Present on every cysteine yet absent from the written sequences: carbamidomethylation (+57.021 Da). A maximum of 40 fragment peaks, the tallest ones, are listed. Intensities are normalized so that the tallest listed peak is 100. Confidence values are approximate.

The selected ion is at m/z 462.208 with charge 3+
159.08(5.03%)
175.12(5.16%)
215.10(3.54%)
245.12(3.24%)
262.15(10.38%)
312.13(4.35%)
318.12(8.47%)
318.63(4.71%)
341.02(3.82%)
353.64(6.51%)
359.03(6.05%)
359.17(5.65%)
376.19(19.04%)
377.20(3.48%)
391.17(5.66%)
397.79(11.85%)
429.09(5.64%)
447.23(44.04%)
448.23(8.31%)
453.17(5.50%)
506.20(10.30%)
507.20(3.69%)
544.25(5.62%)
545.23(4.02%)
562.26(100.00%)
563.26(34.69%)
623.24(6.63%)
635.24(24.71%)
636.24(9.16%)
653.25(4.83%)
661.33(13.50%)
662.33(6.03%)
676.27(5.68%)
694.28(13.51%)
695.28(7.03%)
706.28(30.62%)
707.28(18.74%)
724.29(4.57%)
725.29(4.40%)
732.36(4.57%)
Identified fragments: nothing assigned
Suggested sequence: not identified
Observed mass: 1383.602 Da

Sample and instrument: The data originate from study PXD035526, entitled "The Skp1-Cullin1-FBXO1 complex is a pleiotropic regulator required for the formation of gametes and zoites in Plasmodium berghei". The sample comes from Plasmodium berghei anka. The sample: strain: ANKA; extract: anti-HA co-immunoprecipitation. Expect fragment mass errors of up to 0.5 m/z.